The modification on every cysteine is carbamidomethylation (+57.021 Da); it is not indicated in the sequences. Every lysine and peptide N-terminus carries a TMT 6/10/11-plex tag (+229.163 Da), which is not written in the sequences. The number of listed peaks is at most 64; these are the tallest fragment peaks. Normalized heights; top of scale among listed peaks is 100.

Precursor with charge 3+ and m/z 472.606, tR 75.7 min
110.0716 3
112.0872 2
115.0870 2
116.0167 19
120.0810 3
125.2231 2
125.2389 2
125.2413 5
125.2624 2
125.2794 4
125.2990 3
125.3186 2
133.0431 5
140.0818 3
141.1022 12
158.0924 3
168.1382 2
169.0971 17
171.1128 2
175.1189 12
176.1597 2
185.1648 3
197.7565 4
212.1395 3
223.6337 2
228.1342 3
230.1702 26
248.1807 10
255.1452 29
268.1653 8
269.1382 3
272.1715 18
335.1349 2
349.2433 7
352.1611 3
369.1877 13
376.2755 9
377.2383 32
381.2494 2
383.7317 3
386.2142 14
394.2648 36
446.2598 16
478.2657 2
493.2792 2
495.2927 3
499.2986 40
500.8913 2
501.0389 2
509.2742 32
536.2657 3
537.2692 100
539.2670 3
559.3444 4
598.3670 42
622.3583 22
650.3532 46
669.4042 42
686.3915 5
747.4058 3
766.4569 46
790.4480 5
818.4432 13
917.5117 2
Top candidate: FCLPAVLNPR (confidence 99%)
Mods: only the fixed ones; Matched intensity: 78%; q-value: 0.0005; Observed mass: 1414.796 Da; Order taken from the database: none
Interpreted peaks: 112.0872 immonium R-NH3, 120.0810 immonium F, 133.0431 immonium C(cam), 141.1022 internal PA-CO, 158.0924 y1-NH3, 169.0971 internal PA, 171.1128 internal AV, 175.1189 y1, 228.1342 internal LN, 230.1702 tag ion, 255.1452 y2-NH3, 268.1653 internal PAV, 272.1715 y2, 349.2433 a1, 369.1877 y3-NH3, 377.2383 b1, 381.2494 internal LPAV, 383.7317 y7++, 386.2142 y3, 495.2927 internal PAVLN, 499.2986 y4, 509.2742 a2, 537.2692 b2, 598.3670 y5, 622.3583 a3, 650.3532 b3, 669.4042 y6, 747.4058 b4, 766.4569 y7, 790.4480 a5, 818.4432 b5, 917.5117 b6

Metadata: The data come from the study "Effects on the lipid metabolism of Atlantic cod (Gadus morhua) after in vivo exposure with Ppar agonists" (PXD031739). Sample: Gadus morhua. Sample details: material: liver. The peptides come from proteins digested with trypsin. Recorded with HCD fragmentation (instrument: Q Exactive).